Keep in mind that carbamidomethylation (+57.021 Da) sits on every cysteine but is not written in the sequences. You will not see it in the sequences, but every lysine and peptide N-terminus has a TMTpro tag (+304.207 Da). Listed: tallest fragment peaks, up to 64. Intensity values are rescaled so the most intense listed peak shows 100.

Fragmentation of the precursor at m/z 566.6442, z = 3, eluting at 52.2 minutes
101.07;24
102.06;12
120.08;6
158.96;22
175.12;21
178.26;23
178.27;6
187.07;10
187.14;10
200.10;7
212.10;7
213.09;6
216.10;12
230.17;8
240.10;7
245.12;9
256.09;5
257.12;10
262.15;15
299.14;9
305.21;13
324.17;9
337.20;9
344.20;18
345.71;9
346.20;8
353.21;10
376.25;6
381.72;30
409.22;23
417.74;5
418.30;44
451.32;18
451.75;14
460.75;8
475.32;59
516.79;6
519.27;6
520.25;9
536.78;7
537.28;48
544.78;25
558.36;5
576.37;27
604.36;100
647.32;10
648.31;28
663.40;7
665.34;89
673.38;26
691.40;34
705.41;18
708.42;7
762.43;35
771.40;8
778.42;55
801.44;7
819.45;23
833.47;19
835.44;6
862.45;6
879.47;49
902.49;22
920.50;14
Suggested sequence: LGESQTLQQFSR
Estimated confidence: 99%
PTMs: only the fixed ones | Molecular formula: C67[13C]7H121N19[15N]2O24 | Error: +2.3 ppm | Matched intensity: 68% | Cleavages seen: 11 of 11 | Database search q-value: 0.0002 | Source protein: Spectrin alpha chain, non-erythrocytic 1 (Sptan1, P16546) | Species: Mus musculus | Observed mass: 1696.911 Da
Interpreted peaks:
175.12 → y1
262.15 → y2
409.22 → y3
537.28 → y4
665.34 → y5
778.42 → y6
879.47 → y7
418.30 → b1
475.32 → b2
604.36 → b3
691.40 → b4
819.45 → b5
920.50 → b6
245.12 → y2-NH3
519.27 → y4-H2O
520.25 → y4-NH3
647.32 → y5-H2O
648.31 → y5-NH3
324.17 → y5-H2O^2
862.45 → y7-NH3
673.38 → b4-H2O
801.44 → b5-H2O
902.49 → b6-H2O
576.37 → a3
663.40 → a4
187.07 → int(GE)
216.10 → int(SQ)
257.12 → int(QQ)
101.07 → Imm-Q
102.06 → Imm-E
120.08 → Imm-F
305.21 → cleaved tag

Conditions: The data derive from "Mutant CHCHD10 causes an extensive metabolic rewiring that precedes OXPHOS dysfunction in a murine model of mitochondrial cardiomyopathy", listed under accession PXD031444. The specimen is from Mus musculus. Sample conditions: material: heart. Protein digestion was performed with trypsin. Mass spectrometer Orbitrap Fusion Lumos, fragmentation HCD.